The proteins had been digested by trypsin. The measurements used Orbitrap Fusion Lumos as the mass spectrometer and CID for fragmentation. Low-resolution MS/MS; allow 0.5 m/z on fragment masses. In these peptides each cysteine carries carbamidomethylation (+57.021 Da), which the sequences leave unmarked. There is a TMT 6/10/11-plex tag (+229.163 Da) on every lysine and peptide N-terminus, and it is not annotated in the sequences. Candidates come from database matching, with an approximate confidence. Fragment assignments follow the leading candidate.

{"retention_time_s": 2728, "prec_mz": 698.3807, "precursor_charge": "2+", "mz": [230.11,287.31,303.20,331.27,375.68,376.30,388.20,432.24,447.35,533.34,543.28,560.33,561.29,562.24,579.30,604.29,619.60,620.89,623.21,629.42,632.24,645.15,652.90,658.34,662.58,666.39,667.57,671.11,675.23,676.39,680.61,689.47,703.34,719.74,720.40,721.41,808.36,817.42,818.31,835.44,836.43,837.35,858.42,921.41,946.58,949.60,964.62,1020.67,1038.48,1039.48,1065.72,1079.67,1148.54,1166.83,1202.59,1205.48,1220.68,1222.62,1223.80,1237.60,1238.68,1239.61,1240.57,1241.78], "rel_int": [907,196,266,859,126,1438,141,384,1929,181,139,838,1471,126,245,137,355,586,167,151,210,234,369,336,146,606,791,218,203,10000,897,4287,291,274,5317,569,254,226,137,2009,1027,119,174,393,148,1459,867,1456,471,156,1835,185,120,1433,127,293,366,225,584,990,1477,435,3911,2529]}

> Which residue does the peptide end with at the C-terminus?
Lysine, symbol K.

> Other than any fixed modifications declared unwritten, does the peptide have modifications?
No modification to report.

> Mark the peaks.
376.30: y1
447.35: y2
560.33: y3
720.40: y4
835.44: y5
964.62: y6
1065.72: y7
331.27: b1
432.24: b2
561.29: b3
676.39: b4
949.60: b6
1020.67: b7
703.34: y4-NH3
817.42: y5-H2O
658.34: b4-H2O
303.20: a1
808.36: a5
921.41: a6
689.47: prec-H2O 2+
562.24: b3 isotope
721.41: y4 isotope

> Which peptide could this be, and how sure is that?
TTEDCIAK - very high, 99%

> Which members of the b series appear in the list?
b1, b2, b3, b4, b6 and b7.

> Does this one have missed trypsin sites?
There are none.

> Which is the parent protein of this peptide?
Serotransferrin (TF, P02787), residues 392 to 399.